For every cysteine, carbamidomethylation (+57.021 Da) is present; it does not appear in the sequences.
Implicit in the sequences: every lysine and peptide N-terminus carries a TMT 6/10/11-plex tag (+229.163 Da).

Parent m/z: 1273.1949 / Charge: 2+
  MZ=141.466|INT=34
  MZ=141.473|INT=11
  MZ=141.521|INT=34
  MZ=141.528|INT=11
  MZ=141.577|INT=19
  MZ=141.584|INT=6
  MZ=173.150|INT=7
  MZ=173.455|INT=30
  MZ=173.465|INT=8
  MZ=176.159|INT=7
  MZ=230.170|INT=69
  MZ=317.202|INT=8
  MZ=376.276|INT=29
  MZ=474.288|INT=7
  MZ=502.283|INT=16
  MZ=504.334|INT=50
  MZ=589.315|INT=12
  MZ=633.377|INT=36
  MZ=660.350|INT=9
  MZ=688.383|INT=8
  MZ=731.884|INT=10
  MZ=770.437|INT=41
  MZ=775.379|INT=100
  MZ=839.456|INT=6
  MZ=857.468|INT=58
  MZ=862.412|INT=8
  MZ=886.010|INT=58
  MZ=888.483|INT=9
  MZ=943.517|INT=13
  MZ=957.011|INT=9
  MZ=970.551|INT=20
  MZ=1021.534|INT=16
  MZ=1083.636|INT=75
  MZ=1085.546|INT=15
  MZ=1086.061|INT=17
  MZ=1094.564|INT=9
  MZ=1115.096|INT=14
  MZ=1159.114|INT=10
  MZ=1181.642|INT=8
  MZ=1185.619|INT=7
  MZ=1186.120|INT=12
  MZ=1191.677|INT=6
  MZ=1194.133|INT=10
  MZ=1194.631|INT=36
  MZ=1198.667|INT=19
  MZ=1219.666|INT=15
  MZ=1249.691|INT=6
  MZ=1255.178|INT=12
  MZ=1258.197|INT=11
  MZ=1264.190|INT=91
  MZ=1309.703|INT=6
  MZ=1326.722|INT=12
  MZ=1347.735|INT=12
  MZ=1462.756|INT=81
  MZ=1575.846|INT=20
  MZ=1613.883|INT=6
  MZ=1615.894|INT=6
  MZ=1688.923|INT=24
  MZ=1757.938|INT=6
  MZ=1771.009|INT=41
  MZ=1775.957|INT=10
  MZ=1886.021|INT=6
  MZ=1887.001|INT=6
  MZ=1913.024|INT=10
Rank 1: SGQSADSKQDLLSHEQK (0.99)
Formula: C99[13C]12H184N27[15N]3O37 | Monoisotopic mass: 2544.3752 Da | Error: +0.0 ppm | Matched intensity: 76% | Bond coverage: 15 of 16 | From protein: Semenogelin-2 (SEMG2, Q02383) | Position in protein: 527-543 | Order not fixed by the main ion series: G2-Q3
Peak annotations:
whole tag 230.170
b1 317.202
y1 376.276
a3 474.288
b3 502.283
y2 504.334
b4 589.315
y3 633.377
b5 660.350
int DSKQ 688.383
b10^2 731.884
y4 770.437
b6 775.379
y5-18 839.456
y5 857.468
b7 862.412
y11^2 886.010
b13^2 888.483
y12^2 943.517
b14^2 957.011
y6 970.551
b15^2 1021.534
y7 1083.636
y16^2 1115.096
y8-17 1181.642
a8 1191.677
y8 1198.667
b8 1219.666
parent-18^2 1264.190
y9-17 1309.703
y9 1326.722
b9 1347.735
b10 1462.756
b11 1575.846
b12 1688.923
b13-18 1757.938
y11 1771.009
b13 1775.957
b14 1913.024

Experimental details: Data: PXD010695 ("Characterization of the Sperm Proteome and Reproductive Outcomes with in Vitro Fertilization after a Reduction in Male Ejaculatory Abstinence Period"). Derived from Homo sapiens. Sample conditions: material: sperm from semen; clinical group: normal. The digestion used trypsin. MS2 spectra: HCD, acquired on Orbitrap Fusion.